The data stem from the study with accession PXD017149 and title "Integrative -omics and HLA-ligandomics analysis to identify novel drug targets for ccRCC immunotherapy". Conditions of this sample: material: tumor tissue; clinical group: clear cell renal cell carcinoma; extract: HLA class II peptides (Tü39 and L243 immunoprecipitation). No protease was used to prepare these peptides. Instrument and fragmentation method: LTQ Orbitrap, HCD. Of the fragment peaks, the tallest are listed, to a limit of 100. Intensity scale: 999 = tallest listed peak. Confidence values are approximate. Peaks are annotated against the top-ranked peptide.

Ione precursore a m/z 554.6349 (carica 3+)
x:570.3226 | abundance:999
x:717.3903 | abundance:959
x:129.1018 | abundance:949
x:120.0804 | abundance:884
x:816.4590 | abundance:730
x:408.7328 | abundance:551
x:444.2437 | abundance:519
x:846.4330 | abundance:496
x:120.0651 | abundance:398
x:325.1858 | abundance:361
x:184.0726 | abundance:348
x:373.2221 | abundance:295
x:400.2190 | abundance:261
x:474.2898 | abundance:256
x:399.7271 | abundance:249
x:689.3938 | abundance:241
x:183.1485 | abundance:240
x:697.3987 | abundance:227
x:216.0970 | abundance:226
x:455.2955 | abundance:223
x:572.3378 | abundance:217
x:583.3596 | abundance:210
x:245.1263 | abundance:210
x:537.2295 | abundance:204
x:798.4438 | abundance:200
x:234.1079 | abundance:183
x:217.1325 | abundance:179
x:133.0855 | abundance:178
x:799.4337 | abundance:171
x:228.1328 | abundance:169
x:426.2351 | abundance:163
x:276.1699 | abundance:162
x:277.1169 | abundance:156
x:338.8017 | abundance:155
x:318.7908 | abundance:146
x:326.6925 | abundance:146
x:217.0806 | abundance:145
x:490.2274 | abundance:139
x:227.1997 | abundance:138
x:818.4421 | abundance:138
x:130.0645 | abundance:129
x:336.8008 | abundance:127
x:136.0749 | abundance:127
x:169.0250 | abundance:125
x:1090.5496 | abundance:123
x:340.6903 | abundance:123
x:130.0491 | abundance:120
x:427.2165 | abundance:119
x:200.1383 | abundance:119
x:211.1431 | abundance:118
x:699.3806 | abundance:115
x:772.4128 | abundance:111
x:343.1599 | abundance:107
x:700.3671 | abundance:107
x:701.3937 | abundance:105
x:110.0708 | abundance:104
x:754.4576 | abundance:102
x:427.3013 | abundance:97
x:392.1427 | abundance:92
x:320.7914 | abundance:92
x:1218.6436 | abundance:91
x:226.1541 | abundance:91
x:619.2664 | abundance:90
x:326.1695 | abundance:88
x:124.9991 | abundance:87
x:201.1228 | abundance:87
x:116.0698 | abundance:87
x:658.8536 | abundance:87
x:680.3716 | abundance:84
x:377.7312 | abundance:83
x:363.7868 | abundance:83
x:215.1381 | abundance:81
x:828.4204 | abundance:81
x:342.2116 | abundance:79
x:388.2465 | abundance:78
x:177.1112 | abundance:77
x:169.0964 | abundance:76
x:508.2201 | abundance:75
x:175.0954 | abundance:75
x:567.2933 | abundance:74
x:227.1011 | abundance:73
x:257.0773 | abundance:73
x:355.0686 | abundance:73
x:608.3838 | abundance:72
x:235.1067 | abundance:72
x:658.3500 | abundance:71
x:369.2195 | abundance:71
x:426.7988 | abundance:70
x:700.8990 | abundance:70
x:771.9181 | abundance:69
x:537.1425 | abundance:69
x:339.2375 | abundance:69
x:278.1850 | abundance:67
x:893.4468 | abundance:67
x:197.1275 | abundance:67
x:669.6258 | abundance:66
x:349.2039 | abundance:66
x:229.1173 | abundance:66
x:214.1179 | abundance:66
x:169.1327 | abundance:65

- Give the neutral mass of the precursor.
  By the relation M = (m/z − 1.00728) × 3, M is 1660.883 Da.

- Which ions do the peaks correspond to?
  y1 = 120.0651, y2 = 234.1079, y4 = 444.2437, y5 = 572.3378, y7 = 816.4590, y7^2 = 408.7328, b3 = 342.2116, b4 = 455.2955, b5 = 570.3226, b6 = 717.3903, b7 = 846.4330, b9 = 1090.5496, b10 = 1218.6436, b11^2 = 658.3500, b13^2 = 771.9181, y2-H2O = 216.0970, y2-NH3 = 217.0806, y4-H2O = 426.2351, y4-NH3 = 427.2165, y6-H2O = 701.3937, y7-H2O = 798.4438, y7-NH3 = 799.4337, y7-H2O^2 = 399.7271, y7-NH3^2 = 400.2190, b2-NH3 = 211.1431, b3-NH3 = 325.1858, b6-H2O = 699.3806, b6-NH3 = 700.3671, b7-H2O = 828.4204, a4 = 427.3013, a6 = 689.3938, a7 = 818.4421, internal-NI-CO = 200.1383, internal-ID-CO = 201.1228, internal-VN = 214.1179, internal-PF-CO = 217.1325, internal-KP = 226.1541, internal-EP = 227.1011, internal-NI = 228.1328, internal-ID = 229.1173, internal-PF = 245.1263, internal-FK = 276.1699, internal-FE = 277.1169, internal-KPI = 339.2375, internal-NID = 343.1599, internal-PFK = 373.2221, internal-DFE = 392.1427, internal-NIDF = 490.2274, internal-PFKPI = 583.3596, internal-PFKPIN = 697.3987, F immonium = 120.0804, b11^2 M+1 = 658.8536, b13^2 M+1 = 772.4128

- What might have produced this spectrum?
  KVNIDFEPFKPINT [99%]